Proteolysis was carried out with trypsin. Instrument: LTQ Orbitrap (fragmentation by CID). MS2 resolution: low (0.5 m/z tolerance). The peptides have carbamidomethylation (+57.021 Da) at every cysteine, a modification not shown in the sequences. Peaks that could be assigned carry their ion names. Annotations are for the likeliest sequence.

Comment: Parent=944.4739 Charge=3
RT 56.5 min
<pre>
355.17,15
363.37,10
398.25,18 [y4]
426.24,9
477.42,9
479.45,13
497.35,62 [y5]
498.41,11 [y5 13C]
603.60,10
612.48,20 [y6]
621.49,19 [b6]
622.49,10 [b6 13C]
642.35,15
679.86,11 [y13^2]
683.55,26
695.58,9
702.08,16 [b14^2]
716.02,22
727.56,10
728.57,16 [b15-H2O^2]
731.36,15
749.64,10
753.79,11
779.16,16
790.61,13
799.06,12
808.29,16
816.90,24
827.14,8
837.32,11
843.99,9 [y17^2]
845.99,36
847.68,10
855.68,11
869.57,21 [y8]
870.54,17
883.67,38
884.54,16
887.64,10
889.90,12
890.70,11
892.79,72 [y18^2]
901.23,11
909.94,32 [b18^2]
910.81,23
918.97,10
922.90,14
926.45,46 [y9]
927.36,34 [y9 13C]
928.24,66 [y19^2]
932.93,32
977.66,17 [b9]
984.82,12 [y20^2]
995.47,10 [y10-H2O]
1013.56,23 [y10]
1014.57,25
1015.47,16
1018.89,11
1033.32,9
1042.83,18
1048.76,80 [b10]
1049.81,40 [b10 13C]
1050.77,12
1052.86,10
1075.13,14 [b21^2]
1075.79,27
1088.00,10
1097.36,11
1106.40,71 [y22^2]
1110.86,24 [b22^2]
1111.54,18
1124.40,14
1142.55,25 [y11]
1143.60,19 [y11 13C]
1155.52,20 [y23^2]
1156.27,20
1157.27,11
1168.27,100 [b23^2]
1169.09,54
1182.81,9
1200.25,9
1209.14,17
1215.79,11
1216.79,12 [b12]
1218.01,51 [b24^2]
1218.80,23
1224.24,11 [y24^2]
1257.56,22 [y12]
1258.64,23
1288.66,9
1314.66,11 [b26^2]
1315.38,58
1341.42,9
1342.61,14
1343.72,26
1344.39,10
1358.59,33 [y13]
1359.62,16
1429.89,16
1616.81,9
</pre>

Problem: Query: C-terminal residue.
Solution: K (lysine).

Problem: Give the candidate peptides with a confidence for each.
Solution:
  ITAVHVKDIAPAGEATDESGWADVGHGK	almost certain

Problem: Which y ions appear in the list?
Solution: y4, y5, y6, y8, y9, y10, y11, y12, y13, y17, y18, y19, y20, y22, y23 and y24.

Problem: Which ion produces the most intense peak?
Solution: That's b23^2 at m/z 1168.27, in other words the first 23 residues (ITAVHVKDIAPAGEATDESGWAD), charge 2+.

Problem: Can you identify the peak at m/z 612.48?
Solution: For m/z 612.48, the assignment is y6: the last 6 residues (DVGHGK), charge 1+.